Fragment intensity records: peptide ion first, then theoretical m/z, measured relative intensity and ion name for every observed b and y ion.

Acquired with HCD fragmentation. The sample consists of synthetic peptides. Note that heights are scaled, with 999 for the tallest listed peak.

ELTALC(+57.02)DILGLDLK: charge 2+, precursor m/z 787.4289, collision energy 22
147.1128:105 y1,
243.1339:121 b2,
260.1969:218 y2,
344.1816:93 b3,
375.2238:410 y3,
415.2187:187 b4,
528.3028:349 b5,
545.3293:651 y5,
658.4134:318 y6,
666.3656:678 y12++,
886.5244:371 y8,
916.4445:135 b8,
1029.5286:226 b9,
1046.5551:999 y9,
1159.6392:350 y10,
1230.6763:266 y11,
1331.7239:242 y12

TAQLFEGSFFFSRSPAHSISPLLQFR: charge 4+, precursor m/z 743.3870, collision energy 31
173.0921:702 b2,
175.1190:122 y1,
301.1506:999 b3,
322.1874:33 y2,
387.2371:169 y6++,
414.2347:289 b4,
430.7531:53 y7++,
450.2459:78 y3,
487.2951:9 y8++,
561.3031:68 b5,
563.3300:92 y4,
599.3406:251 y10++,
683.3855:50 y12++,
690.3457:28 b6,
713.0496:54 y18+++,
726.9016:29 y13++,
742.0602:77 y19+++,
761.0674:458 y20+++,
773.4669:627 y6,
803.4059:15 b22+++,
804.0816:459 y21+++,
804.9521:34 y14++,
848.4681:130 y15++,
853.1044:851 y22+++,
860.4988:737 y7,
890.7991:459 y23+++,
922.0023:162 y16++,
933.4853:127 y24+++,
973.5829:262 y8,
995.5365:191 y17++,
1060.6150:364 y9,
1069.0707:112 y18++,
1112.5867:58 y19++,
1141.0974:203 y20++,
1205.6188:137 y21++,
1268.7109:17 y11,
1279.1530:67 y22++

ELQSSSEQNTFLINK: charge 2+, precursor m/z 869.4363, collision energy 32
147.1128:152 y1,
243.1339:132 b2,
261.1557:999 y2,
371.1925:201 b3,
374.2398:510 y3,
458.2245:65 b4,
487.3239:455 y4,
489.2744:13 y8++,
545.2566:18 b5,
632.2886:23 b6,
634.3923:248 y5,
735.4399:165 y6,
761.3312:25 b7,
849.4828:208 y7,
889.3898:38 b8,
977.5414:169 y8,
1104.4803:44 b10,
1106.5841:147 y9,
1193.6161:292 y10,
1251.5488:10 b11,
1280.6481:264 y11,
1364.6328:6 b12,
1367.6802:409 y12,
1477.7169:13 b13,
1495.7388:40 y13

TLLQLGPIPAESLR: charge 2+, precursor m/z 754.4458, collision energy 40
175.1190:999 y1,
215.1390:428 b2,
288.2030:135 y2,
328.2231:71 b3,
375.2350:65 y3,
456.2816:32 b4,
575.3148:23 y5,
672.3675:187 y6,
882.5043:188 y8,
939.5258:287 y9,
1052.6099:126 y10,
1180.6685:39 y11

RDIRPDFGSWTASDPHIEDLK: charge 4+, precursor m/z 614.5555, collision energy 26
147.1128:64 y1,
260.1969:386 y2,
271.1639:10 b4++,
272.1353:49 b2,
375.2238:13 y3,
377.2037:59 b6++,
377.7083:60 y6++,
426.2347:682 y7++,
504.2664:10 y4,
522.7647:13 b9++,
527.2642:14 y9++,
562.7828:7 y10++,
613.3066:7 y11++,
613.6238:52 b16+++,
615.8044:34 b10++,
617.3505:59 y5,
651.3185:20 b17+++,
666.3282:33 b11++,
694.3327:21 b18+++,
701.8467:19 b12++,
728.6955:7 y19+++,
732.6750:380 b19+++,
745.3628:9 b13++,
749.8622:7 y13++,
753.4002:20 b6,
754.4094:22 y6,
802.8762:999 b14++,
851.4622:25 y7,
851.9072:23 y15++,
919.9321:5 b16++,
1053.5211:16 y9,
1124.5582:8 y10